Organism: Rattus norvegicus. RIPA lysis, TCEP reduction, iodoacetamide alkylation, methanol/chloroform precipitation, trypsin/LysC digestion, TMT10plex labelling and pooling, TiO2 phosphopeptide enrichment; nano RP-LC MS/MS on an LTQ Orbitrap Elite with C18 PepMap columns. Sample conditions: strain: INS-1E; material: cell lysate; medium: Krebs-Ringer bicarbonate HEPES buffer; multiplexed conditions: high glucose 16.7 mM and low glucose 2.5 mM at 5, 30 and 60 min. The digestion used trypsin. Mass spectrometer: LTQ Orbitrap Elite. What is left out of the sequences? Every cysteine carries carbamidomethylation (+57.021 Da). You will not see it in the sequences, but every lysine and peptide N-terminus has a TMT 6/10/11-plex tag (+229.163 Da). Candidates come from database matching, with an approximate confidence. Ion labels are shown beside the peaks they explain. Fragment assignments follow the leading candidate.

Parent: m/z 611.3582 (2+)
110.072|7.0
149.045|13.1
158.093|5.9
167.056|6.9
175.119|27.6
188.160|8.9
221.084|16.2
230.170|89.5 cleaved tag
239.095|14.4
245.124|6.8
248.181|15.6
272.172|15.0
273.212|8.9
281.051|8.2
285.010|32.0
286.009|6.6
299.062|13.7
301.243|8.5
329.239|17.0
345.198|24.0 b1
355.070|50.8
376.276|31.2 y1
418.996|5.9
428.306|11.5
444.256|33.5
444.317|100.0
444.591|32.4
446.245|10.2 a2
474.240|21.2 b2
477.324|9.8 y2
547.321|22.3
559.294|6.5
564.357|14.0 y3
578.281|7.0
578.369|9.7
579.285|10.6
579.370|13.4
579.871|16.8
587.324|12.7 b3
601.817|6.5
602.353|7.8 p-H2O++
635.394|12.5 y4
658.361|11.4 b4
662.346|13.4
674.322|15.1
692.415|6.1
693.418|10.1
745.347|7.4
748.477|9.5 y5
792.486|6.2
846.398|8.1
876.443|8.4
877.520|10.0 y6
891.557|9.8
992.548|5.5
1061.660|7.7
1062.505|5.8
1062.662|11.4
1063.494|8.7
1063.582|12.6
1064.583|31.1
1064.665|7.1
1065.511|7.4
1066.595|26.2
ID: DELASTK (prob. 99%)
Modifications: only the fixed ones
Formula: C47[13C]8H94N10[15N]2O18
Error: +0.0 ppm
Share of listed intensity explained: 26%
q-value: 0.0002
Source protein: B-cell receptor-associated protein (Bcap31, A0A0G2JXK2)
Location: 226-232
Order taken from the database: none